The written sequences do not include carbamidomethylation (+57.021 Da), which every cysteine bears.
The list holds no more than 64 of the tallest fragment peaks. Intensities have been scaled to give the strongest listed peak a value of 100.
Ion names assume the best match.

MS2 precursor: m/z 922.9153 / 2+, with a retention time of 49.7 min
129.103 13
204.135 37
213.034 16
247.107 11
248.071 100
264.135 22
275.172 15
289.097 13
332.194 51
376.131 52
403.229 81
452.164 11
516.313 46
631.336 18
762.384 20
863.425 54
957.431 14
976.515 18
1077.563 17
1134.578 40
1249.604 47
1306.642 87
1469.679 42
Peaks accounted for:
| m/z | ion |
|---|---|
| 204.135 | y2 +GK |
| 275.172 | y3 +A |
| 332.194 | y4 +G |
| 403.229 | y5 +A |
| 516.313 | y6 +I |
| 631.336 | y7 +D |
| 762.384 | y8 +M |
| 863.425 | y9 +T |
| 976.515 | y10 +L |
| 1077.563 | y11 +T |
| 1134.578 | y12 +G |
| 1249.604 | y13 +N[Deamidated] |
| 1306.642 | y14 +G |
| 1469.679 | y15 +Y |
| 248.071 | b2 +SC |
| 376.131 | b3 +Q |
| 129.103 | y1-H2O |
| 289.097 | int. CQ |
| 452.164 | int. CQY |
Top candidate: SCQYGN[Deamidated]GTLTMDIAGAGK [very strong, 98%]
Mods: deamidation on N6 | Theoretical neutral mass: 1843.8080 Da | Precursor error: +4.3 ppm | Bonds covered: 15 of 17 | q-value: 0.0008 | Observed mass: 1843.816 Da

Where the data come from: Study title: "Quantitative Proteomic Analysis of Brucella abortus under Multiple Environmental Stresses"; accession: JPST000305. The biological source of the sample is Brucella abortus. Recorded for this sample: strain: 104-M; material: cells. Proteolysis was carried out with trypsin. Instrument of acquisition: Q Exactive.